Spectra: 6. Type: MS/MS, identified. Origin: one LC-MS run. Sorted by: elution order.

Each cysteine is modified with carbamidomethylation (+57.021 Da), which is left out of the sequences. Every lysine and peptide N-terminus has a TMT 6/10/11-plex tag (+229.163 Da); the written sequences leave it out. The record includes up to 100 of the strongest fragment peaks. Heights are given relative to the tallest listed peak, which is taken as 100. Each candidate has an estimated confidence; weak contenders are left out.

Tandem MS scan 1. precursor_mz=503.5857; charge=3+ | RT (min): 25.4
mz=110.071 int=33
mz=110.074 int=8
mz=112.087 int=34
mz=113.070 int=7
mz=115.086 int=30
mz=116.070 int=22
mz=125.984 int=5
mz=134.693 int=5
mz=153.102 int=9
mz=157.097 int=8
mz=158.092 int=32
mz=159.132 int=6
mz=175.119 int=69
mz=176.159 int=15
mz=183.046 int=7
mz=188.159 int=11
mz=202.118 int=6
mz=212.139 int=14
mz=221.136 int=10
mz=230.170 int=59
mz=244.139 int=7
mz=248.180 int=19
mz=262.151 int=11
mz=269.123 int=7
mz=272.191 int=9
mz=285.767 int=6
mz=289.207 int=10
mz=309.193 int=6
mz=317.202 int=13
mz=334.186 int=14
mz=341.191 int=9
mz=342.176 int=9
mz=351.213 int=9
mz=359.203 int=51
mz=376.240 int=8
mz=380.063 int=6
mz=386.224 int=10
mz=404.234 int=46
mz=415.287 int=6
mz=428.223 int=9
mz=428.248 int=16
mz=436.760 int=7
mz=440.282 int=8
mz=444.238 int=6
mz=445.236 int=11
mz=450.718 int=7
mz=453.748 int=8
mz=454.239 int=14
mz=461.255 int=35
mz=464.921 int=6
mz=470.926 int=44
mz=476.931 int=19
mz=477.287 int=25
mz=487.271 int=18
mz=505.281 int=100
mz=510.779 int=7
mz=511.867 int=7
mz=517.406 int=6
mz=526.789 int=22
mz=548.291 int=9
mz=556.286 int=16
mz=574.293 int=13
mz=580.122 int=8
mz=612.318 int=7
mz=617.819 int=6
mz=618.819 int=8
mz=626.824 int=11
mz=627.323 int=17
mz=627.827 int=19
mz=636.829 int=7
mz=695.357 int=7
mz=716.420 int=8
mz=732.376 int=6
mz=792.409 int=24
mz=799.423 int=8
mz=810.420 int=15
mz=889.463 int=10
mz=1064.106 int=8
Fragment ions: {"175.12": "y1", "262.15": "y2", "359.20": "y3", "317.20": "b1", "404.23": "b2", "505.28": "b3", "428.25": "b6²⁺", "158.09": "y1-NH3", "244.14": "y2-H2O", "341.19": "y3-H2O", "342.18": "y3-NH3", "428.22": "y4-H3PO4", "556.29": "y5-H3PO4", "453.75": "y8-H3PO4²⁺", "386.22": "b2-H2O", "487.27": "b3-H2O", "526.79": "b8-H3PO4²⁺", "289.21": "a1", "376.24": "a2", "477.29": "a3", "470.93": "parent-H3PO4³⁺", "351.21": "int PPR", "112.09": "immonium R-NH3", "230.17": "intact tag"}
Peptide call: SSTPPRQS[Phospho]PSR 99%
Modified residues: phosphorylation on S8; Intensity explained: 52%; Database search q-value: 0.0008

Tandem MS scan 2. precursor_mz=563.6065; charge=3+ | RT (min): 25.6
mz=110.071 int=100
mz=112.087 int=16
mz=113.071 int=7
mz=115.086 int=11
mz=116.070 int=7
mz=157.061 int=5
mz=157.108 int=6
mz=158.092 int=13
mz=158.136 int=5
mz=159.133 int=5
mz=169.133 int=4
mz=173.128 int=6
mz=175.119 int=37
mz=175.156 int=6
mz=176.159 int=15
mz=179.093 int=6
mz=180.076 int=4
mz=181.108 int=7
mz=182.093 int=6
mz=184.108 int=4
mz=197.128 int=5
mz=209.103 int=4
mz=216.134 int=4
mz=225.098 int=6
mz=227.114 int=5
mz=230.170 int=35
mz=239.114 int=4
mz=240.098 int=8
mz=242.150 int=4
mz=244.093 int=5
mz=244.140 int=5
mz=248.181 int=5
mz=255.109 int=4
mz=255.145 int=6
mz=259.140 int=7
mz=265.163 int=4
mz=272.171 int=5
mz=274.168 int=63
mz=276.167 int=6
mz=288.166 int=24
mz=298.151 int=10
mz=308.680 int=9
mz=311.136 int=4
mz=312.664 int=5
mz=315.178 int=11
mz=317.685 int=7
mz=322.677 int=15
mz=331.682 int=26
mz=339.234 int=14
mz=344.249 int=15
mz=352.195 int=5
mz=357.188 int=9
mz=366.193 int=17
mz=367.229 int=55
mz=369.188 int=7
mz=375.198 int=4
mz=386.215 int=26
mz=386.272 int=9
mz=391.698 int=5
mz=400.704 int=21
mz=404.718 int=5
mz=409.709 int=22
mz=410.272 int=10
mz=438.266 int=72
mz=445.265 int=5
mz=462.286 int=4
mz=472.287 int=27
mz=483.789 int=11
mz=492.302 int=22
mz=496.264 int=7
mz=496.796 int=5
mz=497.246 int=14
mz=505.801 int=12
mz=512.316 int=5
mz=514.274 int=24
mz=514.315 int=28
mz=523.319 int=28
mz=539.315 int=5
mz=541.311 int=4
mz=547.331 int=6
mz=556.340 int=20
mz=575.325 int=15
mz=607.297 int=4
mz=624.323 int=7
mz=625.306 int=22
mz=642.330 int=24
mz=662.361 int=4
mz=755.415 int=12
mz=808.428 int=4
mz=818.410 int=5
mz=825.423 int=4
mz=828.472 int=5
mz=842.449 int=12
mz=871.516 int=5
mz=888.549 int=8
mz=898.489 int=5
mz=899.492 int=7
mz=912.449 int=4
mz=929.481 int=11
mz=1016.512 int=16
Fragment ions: {"175.12": "y1", "367.23": "b1", "438.27": "b2", "575.33": "b3", "288.17": "b3²⁺", "662.36": "b4", "331.68": "b4²⁺", "375.20": "b5²⁺", "157.11": "y1-H2O", "158.09": "y1-NH3", "244.14": "y2-H3PO4", "315.18": "y3-H3PO4", "386.22": "y4-H3PO4", "514.27": "y5-H3PO4", "642.33": "y6-H3PO4", "755.42": "y7-H3PO4", "842.45": "y8-H3PO4", "929.48": "y9-H3PO4", "1016.51": "y10-H3PO4", "322.68": "b4-H2O²⁺", "366.19": "b5-H2O²⁺", "818.41": "b6-H2O", "409.71": "b6-H2O²⁺", "339.23": "a1", "410.27": "a2", "547.33": "a3", "181.11": "int AH-CO", "209.10": "int AH", "225.10": "int HS", "242.15": "int LQ", "110.07": "immonium H", "112.09": "immonium R-NH3", "230.17": "intact tag"}
Peptide call: HAHSSSLQQAAS[Phospho]R 99%
Modified residues: phosphorylation on S12; Intensity explained: 52%; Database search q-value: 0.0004

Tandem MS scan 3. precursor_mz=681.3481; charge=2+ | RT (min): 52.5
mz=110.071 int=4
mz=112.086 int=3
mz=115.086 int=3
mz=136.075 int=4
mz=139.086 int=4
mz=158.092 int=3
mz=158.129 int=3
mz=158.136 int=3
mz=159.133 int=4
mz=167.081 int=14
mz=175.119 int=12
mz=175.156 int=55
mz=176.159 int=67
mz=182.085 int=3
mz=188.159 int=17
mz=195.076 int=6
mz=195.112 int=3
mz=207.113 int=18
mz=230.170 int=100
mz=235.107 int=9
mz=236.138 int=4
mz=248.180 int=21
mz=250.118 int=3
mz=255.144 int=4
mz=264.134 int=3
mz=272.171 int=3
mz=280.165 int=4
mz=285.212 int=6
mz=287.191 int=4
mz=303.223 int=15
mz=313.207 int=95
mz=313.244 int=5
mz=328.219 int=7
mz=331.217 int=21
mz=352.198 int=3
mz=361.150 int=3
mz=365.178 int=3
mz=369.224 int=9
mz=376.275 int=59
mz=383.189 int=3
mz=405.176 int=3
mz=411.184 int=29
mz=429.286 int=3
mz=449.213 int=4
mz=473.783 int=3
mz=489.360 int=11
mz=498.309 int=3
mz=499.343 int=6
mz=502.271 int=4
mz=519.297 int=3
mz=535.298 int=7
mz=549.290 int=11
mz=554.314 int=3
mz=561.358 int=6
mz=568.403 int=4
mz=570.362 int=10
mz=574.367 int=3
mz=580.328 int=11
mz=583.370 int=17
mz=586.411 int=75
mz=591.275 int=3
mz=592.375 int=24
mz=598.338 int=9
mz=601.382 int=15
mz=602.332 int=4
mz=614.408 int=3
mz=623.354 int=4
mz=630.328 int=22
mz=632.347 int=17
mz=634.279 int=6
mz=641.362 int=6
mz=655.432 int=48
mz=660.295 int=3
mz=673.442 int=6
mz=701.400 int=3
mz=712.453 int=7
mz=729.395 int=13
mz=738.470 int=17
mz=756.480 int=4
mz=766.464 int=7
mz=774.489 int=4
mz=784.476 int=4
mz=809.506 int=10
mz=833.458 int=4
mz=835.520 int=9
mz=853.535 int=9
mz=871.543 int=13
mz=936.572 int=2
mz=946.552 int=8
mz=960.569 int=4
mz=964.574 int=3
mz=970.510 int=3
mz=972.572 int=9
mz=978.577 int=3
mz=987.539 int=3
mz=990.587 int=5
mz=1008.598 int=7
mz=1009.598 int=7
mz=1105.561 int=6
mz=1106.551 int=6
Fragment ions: {"376.28": "y1", "489.36": "y2", "586.41": "y3", "673.44": "y4", "411.18": "b1", "568.40": "y3-H2O", "655.43": "y4-H2O", "328.22": "y4-H2O²⁺", "756.48": "y5-H3PO4", "853.54": "y6-H3PO4", "591.28": "b3-H3PO4", "383.19": "a1", "230.17": "intact tag"}
Peptide call: T[Phospho]PT[Phospho]SPIK 85%; or T[Phospho]PTS[Phospho]PLK 10%
Modified residues: phosphorylation on T1 and phosphorylation on T3; Intensity explained: 31%

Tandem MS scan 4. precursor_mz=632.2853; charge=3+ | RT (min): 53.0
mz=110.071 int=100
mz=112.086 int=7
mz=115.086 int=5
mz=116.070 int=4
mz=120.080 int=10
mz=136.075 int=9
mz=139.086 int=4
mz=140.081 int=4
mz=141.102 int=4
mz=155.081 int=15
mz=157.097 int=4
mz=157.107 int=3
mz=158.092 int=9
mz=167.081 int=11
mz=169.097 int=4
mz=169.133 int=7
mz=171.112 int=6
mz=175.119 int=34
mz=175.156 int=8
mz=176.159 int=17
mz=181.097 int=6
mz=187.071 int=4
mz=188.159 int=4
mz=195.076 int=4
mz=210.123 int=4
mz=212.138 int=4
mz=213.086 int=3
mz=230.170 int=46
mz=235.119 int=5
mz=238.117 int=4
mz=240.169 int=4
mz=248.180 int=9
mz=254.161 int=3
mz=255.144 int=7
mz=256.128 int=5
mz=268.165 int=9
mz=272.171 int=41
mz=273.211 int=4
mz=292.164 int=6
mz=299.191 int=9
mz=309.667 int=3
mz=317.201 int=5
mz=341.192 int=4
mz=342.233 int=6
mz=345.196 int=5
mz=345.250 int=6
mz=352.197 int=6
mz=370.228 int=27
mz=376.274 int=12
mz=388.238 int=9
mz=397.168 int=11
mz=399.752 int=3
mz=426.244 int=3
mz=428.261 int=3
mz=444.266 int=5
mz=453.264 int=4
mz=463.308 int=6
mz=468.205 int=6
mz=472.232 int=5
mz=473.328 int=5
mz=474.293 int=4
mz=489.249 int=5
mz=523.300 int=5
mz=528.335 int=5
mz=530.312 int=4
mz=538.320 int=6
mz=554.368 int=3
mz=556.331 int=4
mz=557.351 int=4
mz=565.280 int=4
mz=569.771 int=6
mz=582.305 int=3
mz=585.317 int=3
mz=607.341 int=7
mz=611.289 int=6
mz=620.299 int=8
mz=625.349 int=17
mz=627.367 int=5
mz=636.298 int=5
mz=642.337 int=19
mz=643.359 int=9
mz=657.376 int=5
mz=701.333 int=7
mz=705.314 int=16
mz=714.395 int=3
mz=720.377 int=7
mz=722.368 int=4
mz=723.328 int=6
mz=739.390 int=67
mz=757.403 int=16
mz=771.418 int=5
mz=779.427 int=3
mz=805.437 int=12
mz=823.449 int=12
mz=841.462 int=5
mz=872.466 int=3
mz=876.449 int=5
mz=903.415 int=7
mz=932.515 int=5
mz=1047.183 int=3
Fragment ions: {"175.12": "y1", "272.17": "y2", "397.17": "b1", "468.21": "b2", "636.30": "b4", "723.33": "b5", "157.11": "y1-H2O", "158.09": "y1-NH3", "254.16": "y2-H2O", "255.14": "y2-NH3", "341.19": "y3-H3PO4", "472.23": "y4-H3PO4", "585.32": "y5-H3PO4", "642.34": "y6-H3PO4", "739.39": "y7-H3PO4", "876.45": "y8-H3PO4", "489.25": "y9-H3PO4²⁺", "370.23": "b2-H3PO4", "538.32": "b4-H3PO4", "625.35": "b5-H3PO4", "705.31": "b5-H2O", "823.45": "b7-H3PO4", "903.42": "b7-H2O", "141.10": "int AP-CO", "155.08": "int PG", "169.10": "int AP", "171.11": "int GL", "235.12": "int HP", "238.12": "int PAS-H2O", "256.13": "int PAS", "268.17": "int PGL", "110.07": "immonium H", "112.09": "immonium R-NH3", "230.17": "intact tag"}
Peptide call: S[Phospho]APASPTHPGLMS[Phospho]PR 85%; or SAPAS[Phospho]PTHPGLMS[Phospho]PR 10%
Too few site-determining ions to place the modification firmly.
Modified residues: phosphorylation on S1 and phosphorylation on S13; Intensity explained: 58%

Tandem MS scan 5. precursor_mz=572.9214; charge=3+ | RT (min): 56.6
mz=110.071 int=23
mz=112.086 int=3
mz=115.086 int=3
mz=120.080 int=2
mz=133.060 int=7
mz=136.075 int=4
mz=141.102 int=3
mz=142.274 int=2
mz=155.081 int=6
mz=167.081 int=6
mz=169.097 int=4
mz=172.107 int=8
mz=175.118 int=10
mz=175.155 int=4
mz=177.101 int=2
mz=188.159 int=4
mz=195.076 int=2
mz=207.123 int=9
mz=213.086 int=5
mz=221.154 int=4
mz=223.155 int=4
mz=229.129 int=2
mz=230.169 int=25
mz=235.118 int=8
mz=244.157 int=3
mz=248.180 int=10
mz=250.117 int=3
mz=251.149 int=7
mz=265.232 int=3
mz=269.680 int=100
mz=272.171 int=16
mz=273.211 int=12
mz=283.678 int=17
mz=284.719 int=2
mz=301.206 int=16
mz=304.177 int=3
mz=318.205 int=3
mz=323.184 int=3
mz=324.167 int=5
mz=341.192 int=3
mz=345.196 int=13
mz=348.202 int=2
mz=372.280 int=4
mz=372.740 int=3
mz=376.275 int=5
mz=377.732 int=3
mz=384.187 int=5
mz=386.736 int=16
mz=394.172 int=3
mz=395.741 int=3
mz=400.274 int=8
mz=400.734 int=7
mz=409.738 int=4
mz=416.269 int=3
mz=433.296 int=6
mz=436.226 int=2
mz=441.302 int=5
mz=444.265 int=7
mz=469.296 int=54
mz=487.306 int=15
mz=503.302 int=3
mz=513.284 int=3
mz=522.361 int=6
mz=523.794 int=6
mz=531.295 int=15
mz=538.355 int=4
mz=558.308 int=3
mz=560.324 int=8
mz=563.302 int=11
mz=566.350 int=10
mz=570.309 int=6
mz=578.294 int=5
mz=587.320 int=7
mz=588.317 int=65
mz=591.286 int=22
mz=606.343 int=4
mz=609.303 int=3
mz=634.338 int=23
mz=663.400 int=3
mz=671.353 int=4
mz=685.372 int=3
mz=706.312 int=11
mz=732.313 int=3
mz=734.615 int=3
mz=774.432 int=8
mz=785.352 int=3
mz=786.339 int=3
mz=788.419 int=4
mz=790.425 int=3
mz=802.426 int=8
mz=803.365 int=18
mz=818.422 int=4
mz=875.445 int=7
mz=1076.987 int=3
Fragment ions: {"175.12": "y1", "272.17": "y2", "345.20": "b1", "444.27": "b2", "531.30": "b3", "588.32": "b4", "685.37": "b5", "341.19": "y3-H3PO4", "591.29": "y5-H3PO4", "706.31": "y6-H3PO4", "803.37": "y7-H3PO4", "513.28": "b3-H2O", "570.31": "b4-H2O", "416.27": "a2", "503.30": "a3", "560.32": "a4", "112.09": "immonium R-NH3", "136.08": "immonium Y", "230.17": "intact tag"}
Peptide call: DVSGPMPDSYS[Phospho]PR 85%; or DVSGPMPDS[Phospho]YSPR 15%
Too few site-determining ions to place the modification firmly.
Modified residues: phosphorylation on S11; Intensity explained: 29%

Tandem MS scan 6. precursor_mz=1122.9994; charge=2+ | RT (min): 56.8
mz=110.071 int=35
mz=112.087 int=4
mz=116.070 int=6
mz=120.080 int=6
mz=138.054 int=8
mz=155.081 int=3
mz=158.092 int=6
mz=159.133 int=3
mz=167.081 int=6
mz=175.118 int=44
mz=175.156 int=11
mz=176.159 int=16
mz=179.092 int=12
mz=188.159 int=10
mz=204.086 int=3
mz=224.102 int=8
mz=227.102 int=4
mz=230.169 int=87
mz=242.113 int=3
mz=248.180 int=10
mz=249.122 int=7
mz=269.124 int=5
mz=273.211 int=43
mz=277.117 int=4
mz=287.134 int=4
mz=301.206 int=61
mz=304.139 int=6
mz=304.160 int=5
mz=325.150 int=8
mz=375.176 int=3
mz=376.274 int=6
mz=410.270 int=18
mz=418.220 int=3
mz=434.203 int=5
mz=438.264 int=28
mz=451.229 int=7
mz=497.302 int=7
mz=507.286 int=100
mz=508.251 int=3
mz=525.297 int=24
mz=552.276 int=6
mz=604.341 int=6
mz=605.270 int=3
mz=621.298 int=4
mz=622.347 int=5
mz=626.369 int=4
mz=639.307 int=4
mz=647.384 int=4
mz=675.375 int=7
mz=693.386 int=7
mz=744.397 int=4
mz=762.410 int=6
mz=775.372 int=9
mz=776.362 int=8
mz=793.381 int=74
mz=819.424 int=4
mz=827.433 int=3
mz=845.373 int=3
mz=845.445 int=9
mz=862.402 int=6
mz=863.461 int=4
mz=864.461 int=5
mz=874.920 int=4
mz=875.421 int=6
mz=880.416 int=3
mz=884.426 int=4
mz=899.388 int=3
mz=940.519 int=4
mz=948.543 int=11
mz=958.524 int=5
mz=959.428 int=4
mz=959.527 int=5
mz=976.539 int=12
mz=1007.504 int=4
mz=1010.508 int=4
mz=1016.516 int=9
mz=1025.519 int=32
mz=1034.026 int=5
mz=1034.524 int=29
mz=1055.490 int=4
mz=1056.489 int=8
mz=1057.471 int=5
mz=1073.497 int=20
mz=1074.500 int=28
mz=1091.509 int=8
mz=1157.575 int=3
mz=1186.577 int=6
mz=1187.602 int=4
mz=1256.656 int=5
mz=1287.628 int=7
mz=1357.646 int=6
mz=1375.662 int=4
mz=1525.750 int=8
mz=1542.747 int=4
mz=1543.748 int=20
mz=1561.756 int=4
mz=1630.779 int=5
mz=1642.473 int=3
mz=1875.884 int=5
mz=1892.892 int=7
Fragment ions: {"175.12": "y1", "304.16": "y2", "451.23": "y3", "552.28": "y4", "639.31": "y5", "793.38": "y7", "301.21": "b1", "438.26": "b2", "525.30": "b3", "622.35": "b4", "693.39": "b5", "158.09": "y1-NH3", "287.13": "y2-NH3", "434.20": "y3-NH3", "621.30": "y5-H2O", "775.37": "y7-H2O", "862.40": "y8-H3PO4", "1073.50": "y10-H3PO4", "1186.58": "y11-H3PO4", "1287.63": "y12-H3PO4", "507.29": "b3-H2O", "604.34": "b4-H2O", "675.38": "b5-H2O", "762.41": "b6-H3PO4", "863.46": "b7-H3PO4", "976.54": "b8-H3PO4", "273.21": "a1", "410.27": "a2", "497.30": "a3", "155.08": "int PG", "224.10": "int PGS-H2O", "242.11": "int PGS", "249.12": "int TF", "277.12": "int FE", "110.07": "immonium H", "112.09": "immonium R-NH3", "120.08": "immonium F", "230.17": "intact tag"}
Peptide call: AHSPAS[Phospho]TLPNS[Phospho]PGSTFER 85%; or AHS[Phospho]PASTLPNS[Phospho]PGSTFER 15%
Too few site-determining ions to place the modification firmly.
Modified residues: phosphorylation on S6 and phosphorylation on S11; Intensity explained: 62%

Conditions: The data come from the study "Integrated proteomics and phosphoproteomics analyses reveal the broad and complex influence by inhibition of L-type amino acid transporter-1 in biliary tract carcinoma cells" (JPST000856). Sample origin: Homo sapiens. Experimental condition: strain: KKU-213; material: biliary tract cancer cells; extract: IMAC phosphopeptide enrichment. The digesting enzyme was trypsin. Measurements were performed with Q Exactive as the instrument.